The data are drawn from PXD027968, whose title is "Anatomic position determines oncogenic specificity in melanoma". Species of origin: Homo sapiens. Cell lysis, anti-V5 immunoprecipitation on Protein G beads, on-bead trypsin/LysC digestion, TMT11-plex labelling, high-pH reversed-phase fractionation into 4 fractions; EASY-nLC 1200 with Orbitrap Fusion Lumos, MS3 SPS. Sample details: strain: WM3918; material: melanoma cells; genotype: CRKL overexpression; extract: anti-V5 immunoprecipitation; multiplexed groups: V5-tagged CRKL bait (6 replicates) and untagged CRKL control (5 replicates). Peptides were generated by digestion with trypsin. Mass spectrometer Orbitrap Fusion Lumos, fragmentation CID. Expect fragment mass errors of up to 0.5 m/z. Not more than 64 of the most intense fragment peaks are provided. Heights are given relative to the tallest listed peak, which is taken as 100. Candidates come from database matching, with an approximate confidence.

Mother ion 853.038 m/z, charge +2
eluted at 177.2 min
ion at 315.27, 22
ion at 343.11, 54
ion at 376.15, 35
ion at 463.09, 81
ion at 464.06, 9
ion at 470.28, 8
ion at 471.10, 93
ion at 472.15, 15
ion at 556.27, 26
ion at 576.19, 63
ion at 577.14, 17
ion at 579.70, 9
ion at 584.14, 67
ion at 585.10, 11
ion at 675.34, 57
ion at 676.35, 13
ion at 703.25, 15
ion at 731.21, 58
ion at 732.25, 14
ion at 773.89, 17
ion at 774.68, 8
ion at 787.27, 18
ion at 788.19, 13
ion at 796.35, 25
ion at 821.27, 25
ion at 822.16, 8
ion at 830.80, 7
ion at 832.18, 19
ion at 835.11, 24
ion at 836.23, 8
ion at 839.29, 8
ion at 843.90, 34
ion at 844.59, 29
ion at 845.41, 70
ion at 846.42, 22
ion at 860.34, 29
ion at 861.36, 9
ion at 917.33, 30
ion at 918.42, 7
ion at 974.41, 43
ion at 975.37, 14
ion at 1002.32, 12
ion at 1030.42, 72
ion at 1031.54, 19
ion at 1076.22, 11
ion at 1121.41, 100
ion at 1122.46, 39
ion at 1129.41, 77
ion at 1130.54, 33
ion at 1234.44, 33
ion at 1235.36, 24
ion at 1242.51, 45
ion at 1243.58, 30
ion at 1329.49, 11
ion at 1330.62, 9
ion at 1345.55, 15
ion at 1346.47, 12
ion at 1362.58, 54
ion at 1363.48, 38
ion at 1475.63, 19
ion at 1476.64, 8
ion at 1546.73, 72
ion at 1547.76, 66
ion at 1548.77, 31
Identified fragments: y8 1121.41; b3 471.10; b9 1129.41; b8 1030.42; b4 584.14; y3 576.19; b5 731.21; y4 675.34; y11 1362.58; b1 343.11; y7 974.41; y8 13C 1122.46; y11 13C 1363.48; y1 376.15; precursor-H2O++ 843.90; b9 13C 1130.54; y9 1234.44; a4 556.27; y9 13C 1235.36; b8 13C 1031.54; y3 13C 577.14; b3 13C 472.15; a5 703.25; y11-NH3 1345.55; y7 13C 975.37; y4 13C 676.35; y11-NH3 13C 1346.47; b11 1329.49; b4 13C 585.10; b11 13C 1330.62
Rank 1: (+229.16)-LGAIFLEGVTVK(+229.16) 99%
Chemical formula: C75[13C]8H139N15[15N]2O20 | Theoretical neutral mass: 1704.0591 Da | Cleavages seen: 7 of 11 | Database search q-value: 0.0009 | Protein match: mRNA-capping enzyme (RNGTT, O60942) | Observed mass: 1704.061 Da | Stretches of unproven order: G2-A3, L6-G8, T10-V11